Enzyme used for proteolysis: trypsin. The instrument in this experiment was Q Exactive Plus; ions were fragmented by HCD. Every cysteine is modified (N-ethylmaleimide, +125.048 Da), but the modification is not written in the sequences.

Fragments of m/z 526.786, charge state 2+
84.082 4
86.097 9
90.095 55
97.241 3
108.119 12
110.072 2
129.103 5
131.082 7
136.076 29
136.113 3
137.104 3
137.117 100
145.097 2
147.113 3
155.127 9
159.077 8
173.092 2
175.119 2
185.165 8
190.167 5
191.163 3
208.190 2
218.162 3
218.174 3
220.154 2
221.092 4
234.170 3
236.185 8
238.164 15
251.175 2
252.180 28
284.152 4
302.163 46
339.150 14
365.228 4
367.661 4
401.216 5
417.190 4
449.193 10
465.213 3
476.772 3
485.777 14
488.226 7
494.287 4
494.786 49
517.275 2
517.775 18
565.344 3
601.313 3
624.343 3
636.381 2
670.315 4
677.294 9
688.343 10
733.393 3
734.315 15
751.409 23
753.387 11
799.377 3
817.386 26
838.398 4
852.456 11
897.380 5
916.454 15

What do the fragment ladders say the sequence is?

The precursor at m/z 526.786 with charge 2+ has a neutral mass of 1051.557 Da.

y ladder, read from the C-terminal end, beginning with water plus a proton (19.018):
y1 155.127: +136.109 = K(+8.01)
y2 302.163: +147.036 = M(+15.99)
y3 417.190: +115.027 = D
y4 488.226: +71.036 = A
y5 601.313: +113.087 = L/I
y6 688.343: +87.030 = S
y7 817.386: +129.043 = E
y8 916.454: +99.068 = V
Final y -> MH+: 136.11 = K(+8.01)

Starting from a proton (1.007), the b series reads from the N-terminus:
b? 236.185: +235.178 = an unread stretch
b? 365.228: +129.043 = E
b? 565.344: +200.116 = a gap consistent with L/I + S, or T + V
b? 636.381: +71.037 = A
b? 751.409: +115.028 = D
Difference between MH+ less water and the last b ion: 283.15 = a gap consistent with P + W

Answer: the peptide is K(+8.01)VESIADM(+15.99)K(+8.01), with calculated mass 1051.555 Da. The ladders do not distinguish L from I.

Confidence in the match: 0.99
Peak identities: 137.117 y1-H2O | 494.786 parent-CH4SO^2 | 302.163 y2 | 817.386 y7 | 751.409 b7 | 517.775 parent-H2O^2 | 916.454 y8 | 238.164 y2-CH4SO | 852.456 y8-CH4SO | 753.387 y7-CH4SO | 688.343 y6 | 86.097 L/I immonium | 155.127 y1 | 236.185 b2 | 488.226 y4 | 417.190 y3 | 365.228 b3 | 284.152 y2-H2O | 624.343 y6-CH4SO | 565.344 b5 | 799.377 y7-H2O | 733.393 b7-H2O | 218.174 b2-H2O | 601.313 y5 | 636.381 b6 | 208.190 a2